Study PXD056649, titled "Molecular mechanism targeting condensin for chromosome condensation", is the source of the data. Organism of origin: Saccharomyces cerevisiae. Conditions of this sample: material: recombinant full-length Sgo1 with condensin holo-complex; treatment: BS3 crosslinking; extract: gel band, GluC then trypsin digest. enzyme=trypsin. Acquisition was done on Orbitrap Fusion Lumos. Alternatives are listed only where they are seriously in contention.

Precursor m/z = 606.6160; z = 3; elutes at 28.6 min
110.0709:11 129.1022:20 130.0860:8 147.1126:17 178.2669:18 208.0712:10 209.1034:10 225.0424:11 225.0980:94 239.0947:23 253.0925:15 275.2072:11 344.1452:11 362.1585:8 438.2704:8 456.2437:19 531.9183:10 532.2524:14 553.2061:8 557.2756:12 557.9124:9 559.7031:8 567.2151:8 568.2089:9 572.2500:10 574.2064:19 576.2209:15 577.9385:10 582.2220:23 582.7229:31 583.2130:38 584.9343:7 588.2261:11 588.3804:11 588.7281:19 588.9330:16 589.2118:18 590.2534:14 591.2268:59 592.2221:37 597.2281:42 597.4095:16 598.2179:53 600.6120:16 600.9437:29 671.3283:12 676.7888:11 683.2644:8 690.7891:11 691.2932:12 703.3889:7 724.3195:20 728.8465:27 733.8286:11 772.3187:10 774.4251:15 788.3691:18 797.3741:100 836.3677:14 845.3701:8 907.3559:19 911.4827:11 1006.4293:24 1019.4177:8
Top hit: SHHDIDSDHAQHYKK
Reliability: firm
Not ruled out: none in contention
Formula: C77H112N26O26
Theoretical neutral mass: 1816.8241 Da
Precursor error: +1.1 ppm
Share of listed intensity explained: 49%
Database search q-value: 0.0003
Protein match: Protein transport protein SEC23 (SEC23, P15303)
Protein positions: 310-324
Peak annotations: {"immonium H": 110.07, "y1-H2O": 129.10, "y1-NH3": 130.09, "y1": 147.11, "internal HA": 209.10, "b2": 225.10, "b4^2": 239.09, "internal HD": 253.09, "y2": 275.21, "b3-H2O": 344.15, "b3": 362.16, "y3": 438.27, "y7^2": 456.24, "y13^3": 531.92, "y13^3 iso1": 532.25, "y9^2": 557.28, "precursor-H2O^3": 600.61, "precursor-NH3^3": 600.94, "y11^2": 671.33, "b12^2": 690.79, "b12^2 iso1": 691.29, "y5": 703.39, "y12^2": 728.85, "b13^2": 772.32, "y6": 774.43, "y13-H2O^2": 788.37, "y13^2": 797.37, "b14^2": 836.37, "b8": 907.36, "y7": 911.48}